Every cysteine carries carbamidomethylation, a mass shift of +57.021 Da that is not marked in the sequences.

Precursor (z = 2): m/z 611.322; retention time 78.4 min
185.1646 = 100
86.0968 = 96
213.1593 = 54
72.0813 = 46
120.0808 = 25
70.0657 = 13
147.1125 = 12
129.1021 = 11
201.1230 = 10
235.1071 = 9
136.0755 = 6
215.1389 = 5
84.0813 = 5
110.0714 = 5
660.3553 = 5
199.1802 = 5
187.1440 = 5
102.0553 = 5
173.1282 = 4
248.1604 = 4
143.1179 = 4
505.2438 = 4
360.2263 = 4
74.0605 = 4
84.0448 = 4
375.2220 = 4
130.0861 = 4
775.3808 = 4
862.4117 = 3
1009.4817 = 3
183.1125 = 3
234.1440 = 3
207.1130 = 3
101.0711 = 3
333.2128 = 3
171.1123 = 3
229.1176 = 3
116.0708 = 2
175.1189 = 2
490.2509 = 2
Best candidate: VIFSDGLDVEK
Chance of being right: 0.99
Formula: C55H88N12O19; Share of listed intensity explained: 86%; Cleavages seen: 7 of 10; Precursor neutral mass: 1220.629 Da
Ions assigned: {"a2": 185.1646, "imm L/I": 86.0968, "b2": 213.1593, "imm V": 72.0813, "imm F": 120.0808, "y1": 147.1125, "y1-H2O": 129.1021, "internal-LD-CO": 201.1230, "internal-FS": 235.1071, "imm K-NH3": 84.0813, "y6": 660.3553, "imm E": 102.0553, "internal-GL-CO": 143.1179, "y9^2+": 505.2438, "b3": 360.2263, "imm E-H2O": 84.0448, "y3": 375.2220, "y1-NH3": 130.0861, "y7": 775.3808, "y8": 862.4117, "y9": 1009.4817, "internal-FS-CO": 207.1130, "internal-GL": 171.1123, "internal-LD": 229.1176, "y4": 490.2509}

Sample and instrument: The analysed material came from Cryptococcus neoformans VNI. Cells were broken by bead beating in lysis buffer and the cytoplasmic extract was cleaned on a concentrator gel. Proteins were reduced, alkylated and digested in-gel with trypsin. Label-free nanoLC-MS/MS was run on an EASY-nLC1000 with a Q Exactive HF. Proteins were subjected to digestion with trypsin. Acquisition was done on Q Exactive HF.